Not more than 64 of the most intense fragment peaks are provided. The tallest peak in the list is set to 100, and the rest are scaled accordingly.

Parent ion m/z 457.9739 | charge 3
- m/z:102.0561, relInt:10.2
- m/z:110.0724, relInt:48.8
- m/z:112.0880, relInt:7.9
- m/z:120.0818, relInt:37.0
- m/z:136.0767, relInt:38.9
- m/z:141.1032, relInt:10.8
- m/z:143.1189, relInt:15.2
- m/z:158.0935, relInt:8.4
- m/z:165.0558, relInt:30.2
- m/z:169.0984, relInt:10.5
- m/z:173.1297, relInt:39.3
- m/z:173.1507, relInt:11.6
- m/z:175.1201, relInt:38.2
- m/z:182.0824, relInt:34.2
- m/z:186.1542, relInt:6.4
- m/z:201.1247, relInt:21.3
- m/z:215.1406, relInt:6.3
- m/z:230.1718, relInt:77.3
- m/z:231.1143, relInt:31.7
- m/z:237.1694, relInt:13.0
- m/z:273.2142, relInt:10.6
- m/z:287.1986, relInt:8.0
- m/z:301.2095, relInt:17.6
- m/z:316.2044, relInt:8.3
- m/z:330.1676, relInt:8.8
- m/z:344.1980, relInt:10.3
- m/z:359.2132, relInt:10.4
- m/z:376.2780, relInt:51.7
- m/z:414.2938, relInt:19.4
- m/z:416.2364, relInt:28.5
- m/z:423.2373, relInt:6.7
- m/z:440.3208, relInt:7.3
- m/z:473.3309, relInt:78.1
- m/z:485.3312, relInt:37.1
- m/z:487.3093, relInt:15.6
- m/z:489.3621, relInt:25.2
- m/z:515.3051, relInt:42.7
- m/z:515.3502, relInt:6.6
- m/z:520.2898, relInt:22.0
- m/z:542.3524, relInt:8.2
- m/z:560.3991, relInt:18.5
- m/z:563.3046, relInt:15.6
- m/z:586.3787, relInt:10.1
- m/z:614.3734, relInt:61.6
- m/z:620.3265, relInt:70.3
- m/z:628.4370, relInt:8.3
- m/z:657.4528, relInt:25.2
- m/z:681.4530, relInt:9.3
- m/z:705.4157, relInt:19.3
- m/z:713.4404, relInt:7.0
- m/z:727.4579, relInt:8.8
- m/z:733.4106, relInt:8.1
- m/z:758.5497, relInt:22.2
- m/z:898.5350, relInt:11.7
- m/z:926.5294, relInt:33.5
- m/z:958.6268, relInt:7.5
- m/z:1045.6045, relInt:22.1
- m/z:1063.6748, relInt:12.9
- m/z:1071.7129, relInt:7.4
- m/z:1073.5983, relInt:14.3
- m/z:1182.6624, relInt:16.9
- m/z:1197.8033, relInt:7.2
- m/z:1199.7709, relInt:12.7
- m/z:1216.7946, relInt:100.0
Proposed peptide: [TMT6plex]-AIAEILK[TMT6plex]R (99%)
Mods: a TMT 6/10/11-plex tag on the N-terminus and a TMT 6/10/11-plex tag on K7 | Elemental formula: C57[13C]8H116N14[15N]2O15 | Theoretical neutral mass: 1370.9015 Da | Mass error: -1.2 ppm | Protein's organism: Cupriavidus necator | Precursor neutral mass: 1370.900 Da
Matched peaks:
imm(E): 102.0561
imm(R-NH3): 112.0880
y1-NH3: 158.0935
y1: 175.1201
cleaved tag: 230.1718
a1: 273.2142
b1: 301.2095
b2: 414.2938
b3: 485.3312
y2-NH3: 515.3502
a4: 586.3787
b4: 614.3734
y3-NH3: 628.4370
b5: 727.4579
y4: 758.5497
y6: 958.6268
y7: 1071.7129
b7: 1197.8033

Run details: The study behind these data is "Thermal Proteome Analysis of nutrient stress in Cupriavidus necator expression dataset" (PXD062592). Taxon: Cupriavidus necator H16. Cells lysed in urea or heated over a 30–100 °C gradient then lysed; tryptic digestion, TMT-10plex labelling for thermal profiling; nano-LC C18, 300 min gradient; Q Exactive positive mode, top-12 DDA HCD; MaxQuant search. Sample conditions: strain: H16; material: cells. The protein sample was treated with trypsin for digestion. Source instrument: Q Exactive. Where isotope peaks gave a fragment's charge, it was converted to its singly charged m/z.